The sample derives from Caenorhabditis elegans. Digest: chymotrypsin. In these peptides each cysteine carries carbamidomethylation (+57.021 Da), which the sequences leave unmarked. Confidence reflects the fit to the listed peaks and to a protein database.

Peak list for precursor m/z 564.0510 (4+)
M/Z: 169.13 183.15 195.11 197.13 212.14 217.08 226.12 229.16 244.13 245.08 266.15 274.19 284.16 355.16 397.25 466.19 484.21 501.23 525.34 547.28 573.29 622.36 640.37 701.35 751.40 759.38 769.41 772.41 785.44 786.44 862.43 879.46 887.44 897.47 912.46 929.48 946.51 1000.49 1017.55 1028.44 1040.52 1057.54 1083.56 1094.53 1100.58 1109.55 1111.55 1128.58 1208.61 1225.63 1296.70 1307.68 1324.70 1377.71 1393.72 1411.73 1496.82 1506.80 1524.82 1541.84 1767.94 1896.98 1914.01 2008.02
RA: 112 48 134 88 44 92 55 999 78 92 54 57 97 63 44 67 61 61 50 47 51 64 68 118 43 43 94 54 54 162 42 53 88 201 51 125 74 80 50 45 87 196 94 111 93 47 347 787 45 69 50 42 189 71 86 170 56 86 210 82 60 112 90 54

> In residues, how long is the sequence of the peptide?
Peptide length = 20 residues.

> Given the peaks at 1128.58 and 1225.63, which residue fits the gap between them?
The spacing of 97.05 matches proline (P), whose residue mass is 97.05.

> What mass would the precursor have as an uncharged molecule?
2252.175 Da, from (m/z − 1.00728) × 4.

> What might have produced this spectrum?
1. KDKNKNSNQAPVSLKDEQPL, 99%

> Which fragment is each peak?
169.13 [int. PV-CO], 197.13 [int. PV], 217.08 [int. DE-CO], 226.12 [b2-H2O], 229.16 [y2], 244.13 [b2], 245.08 [int. DE], 266.15 [int. PVS-H2O], 284.16 [int. PVS], 355.16 [int. EQP], 397.25 [int. PVSL], 501.23 [int. KDEQ], 525.34 [int. PVSLK], 640.37 [int. PVSLKD], 912.46 [b8-NH3], 929.48 [b8], 1040.52 [b9-NH3], 1057.54 [b9], 1100.58 [a10], 1111.55 [b10-NH3], 1128.58 [b10], 1208.61 [b11-NH3], 1225.63 [b11], 1296.70 [a12], 1307.68 [b12-NH3], 1324.70 [b12], 1393.72 [b13-H2O], 1411.73 [b13], 1496.82 [a14], 1506.80 [b14-H2O], 1524.82 [b14], 1767.94 [b16], 1896.98 [b17], 2008.02 [b18-NH3]